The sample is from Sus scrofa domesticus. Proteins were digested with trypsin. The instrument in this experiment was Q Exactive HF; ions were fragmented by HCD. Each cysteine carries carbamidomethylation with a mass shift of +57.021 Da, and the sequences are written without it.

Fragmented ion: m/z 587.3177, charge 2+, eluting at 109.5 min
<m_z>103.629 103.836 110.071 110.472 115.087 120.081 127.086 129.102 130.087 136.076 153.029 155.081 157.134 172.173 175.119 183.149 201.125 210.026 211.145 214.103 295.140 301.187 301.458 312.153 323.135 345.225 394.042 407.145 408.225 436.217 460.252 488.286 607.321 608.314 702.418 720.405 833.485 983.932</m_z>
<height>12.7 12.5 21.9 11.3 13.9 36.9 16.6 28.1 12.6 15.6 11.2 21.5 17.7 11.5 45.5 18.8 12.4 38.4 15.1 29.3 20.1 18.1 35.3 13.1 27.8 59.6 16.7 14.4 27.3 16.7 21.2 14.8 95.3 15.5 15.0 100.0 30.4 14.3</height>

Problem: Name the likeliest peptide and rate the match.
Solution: EGGPLLFDGIR [0.99]

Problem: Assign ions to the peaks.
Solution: 720.405 -> y6, 607.321 -> y5, 345.225 -> y3, 175.119 -> y1, 120.081 -> imm. F, 833.485 -> y7, 323.135 -> b4-H2O, 155.081 -> internal-GP, 460.252 -> y4, 183.149 -> internal-PL-CO, 436.217 -> b5-H2O, 127.086 -> internal-GP-CO, 211.145 -> internal-PL

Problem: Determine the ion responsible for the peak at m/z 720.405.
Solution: m/z 720.405 is y6: the last 6 residues (LFDGIR), charge 1+.

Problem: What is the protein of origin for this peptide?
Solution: procollagen-proline 3-dioxygenase (A0A480S829), residues 448 to 458 (not unique: other genes encoding it, 15).

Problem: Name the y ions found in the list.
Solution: y1, y3, y4, y5, y6 and y7.